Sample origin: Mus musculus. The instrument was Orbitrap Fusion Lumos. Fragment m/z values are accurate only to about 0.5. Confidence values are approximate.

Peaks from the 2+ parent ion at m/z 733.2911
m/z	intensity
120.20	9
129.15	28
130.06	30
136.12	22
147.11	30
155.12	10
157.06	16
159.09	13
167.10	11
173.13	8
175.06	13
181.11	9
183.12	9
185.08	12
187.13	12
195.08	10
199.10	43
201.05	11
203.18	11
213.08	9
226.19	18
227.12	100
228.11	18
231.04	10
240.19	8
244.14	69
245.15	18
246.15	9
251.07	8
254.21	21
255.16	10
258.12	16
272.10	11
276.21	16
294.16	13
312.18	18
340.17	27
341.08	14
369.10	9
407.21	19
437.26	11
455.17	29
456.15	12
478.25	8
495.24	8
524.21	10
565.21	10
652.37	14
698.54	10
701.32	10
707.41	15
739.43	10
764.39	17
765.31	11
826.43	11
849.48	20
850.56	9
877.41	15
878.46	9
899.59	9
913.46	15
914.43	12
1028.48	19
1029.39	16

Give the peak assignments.
147.11 = y1 +K, 244.14 = y2 +P, 407.21 = y3 +Y, 478.25 = y4 +A, 565.21 = y5 +S, 652.37 = y6 +S, 739.43 = y7 +S, 826.43 = y8 +S, 913.46 = y9 +S, 1028.48 = y10 +D, 130.06 = y1-NH3, 226.19 = y2-H2O, 227.12 = b2-H3PO4, 340.17 = b3-H3PO4, 455.17 = b4-H3PO4, 136.12 = imm(Y), 456.15 = b4-H3PO4 iso1, 1029.39 = y10 iso1

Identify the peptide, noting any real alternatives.
(+42.01)-S(+79.97)DLDSSSSSAYPK
Certainty: very strong, 99%

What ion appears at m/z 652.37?
The ion at m/z 652.37 is y6, corresponding to the last 6 residues (SSAYPK), charge 1+.

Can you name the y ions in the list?
y1, y2, y3, y4, y5, y6, y7, y8, y9 and y10.

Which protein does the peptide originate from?
ATP-dependent 6-phosphofructokinase, platelet type (Pfkp, Q9WUA3), residues 2 to 14.

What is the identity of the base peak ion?
Identity of m/z 227.12: b2-H3PO4 - the first 2 residues (SD), charge 1+ after loss of phosphoric acid.